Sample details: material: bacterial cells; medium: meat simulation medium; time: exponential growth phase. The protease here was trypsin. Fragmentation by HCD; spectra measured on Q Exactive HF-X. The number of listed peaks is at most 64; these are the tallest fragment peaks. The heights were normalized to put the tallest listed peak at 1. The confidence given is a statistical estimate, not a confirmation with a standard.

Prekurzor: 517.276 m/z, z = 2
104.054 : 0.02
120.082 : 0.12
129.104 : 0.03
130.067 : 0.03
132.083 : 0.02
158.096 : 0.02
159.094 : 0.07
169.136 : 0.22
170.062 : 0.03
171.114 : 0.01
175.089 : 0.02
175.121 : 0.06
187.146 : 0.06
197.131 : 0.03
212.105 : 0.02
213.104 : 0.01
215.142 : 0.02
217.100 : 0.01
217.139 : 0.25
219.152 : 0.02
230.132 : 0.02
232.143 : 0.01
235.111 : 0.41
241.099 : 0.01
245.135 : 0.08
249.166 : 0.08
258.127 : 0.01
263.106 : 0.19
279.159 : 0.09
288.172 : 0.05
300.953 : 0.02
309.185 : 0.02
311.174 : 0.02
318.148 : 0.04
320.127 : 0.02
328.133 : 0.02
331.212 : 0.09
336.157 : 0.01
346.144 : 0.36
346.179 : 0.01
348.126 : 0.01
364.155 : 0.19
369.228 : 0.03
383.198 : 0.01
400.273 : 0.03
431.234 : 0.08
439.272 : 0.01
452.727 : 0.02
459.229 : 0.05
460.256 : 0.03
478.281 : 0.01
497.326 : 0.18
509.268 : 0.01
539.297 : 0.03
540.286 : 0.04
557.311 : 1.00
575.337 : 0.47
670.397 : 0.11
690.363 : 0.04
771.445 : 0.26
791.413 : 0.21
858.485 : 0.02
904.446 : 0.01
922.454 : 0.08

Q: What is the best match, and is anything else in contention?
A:
  DFTIPEGVR (prob. 0.99)

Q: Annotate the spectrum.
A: y1 = 175.121, y3 = 331.212, y4 = 460.256, y5 = 557.311, y5 2+ = 279.159, y6 = 670.397, y7 = 771.445, b2 = 263.106, b3 = 364.155, y1-NH3 = 158.096, y5-H2O = 539.297, y5-NH3 = 540.286, b3-H2O = 346.144, b4-H2O = 459.229, a2 = 235.111, a3 = 336.157, internal-TI-CO = 187.146, internal-TI-H2O = 197.131, internal-TI = 215.142, internal-PEGV = 383.198, imm. F = 120.082
Likely co-fragmented peptide: IMTDPFVGR (2+, m/z 518.28): y2 = 232.143, b2 = 245.135, y4 = 478.281, y5 = 575.337, y6 = 690.363, y7 = 791.413, y8 = 922.454